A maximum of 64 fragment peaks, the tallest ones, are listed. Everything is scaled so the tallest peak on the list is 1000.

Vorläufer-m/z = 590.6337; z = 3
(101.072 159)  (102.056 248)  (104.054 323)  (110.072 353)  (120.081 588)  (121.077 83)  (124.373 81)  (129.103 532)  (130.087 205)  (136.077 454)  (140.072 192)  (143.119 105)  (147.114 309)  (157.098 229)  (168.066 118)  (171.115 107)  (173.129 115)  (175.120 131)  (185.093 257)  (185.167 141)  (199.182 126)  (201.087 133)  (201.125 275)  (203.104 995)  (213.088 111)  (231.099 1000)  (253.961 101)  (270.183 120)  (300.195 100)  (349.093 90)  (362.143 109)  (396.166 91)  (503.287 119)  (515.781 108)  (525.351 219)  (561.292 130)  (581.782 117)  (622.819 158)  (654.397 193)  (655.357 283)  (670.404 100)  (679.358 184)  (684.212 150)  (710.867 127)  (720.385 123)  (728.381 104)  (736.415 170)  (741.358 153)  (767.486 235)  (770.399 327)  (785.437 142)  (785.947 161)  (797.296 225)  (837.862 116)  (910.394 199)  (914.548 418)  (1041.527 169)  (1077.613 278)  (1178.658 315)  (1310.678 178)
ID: TETEMTYFLEHLKK, probability 0.99
Modifications: none
Formula: C80H124N18O25S
Precursor mass error: +4.9 ppm
Explained intensity: 57%
Backbone bonds with an ion: 9 of 13
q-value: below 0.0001
Protein match: histidine kinase (DEACI_2842, A0A8S0W8X4)
Protein positions: 313-326
Observed mass: 1768.879 Da
Fragment matches:
imm(E): 102.056
imm(M): 104.054
imm(H): 110.072
imm(F): 120.081
y1-H2O: 129.103
y1-NH3: 130.087
imm(Y): 136.077
y1: 147.114
a2: 203.104
b2-H2O: 213.088
b2: 231.099
y4: 525.351
y5: 654.397
y10++: 655.357
y11-H2O++: 710.867
y6: 767.486
y12++: 770.399
y7: 914.548
y8: 1077.613
y9: 1178.658

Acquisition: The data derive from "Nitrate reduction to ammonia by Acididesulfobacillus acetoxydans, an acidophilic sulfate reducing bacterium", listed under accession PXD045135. Biological source: Acididesulfobacillus acetoxydans. Sample details: strain: DSM 29876; material: cells; medium: anoxic basal medium with glycerol and yeast extract; time: mid-exponential phase; treatment: nitrate as electron acceptor (20 mM nitrate). The protease used was trypsin. Spectra from Orbitrap Exploris 480, fragmentation method HCD.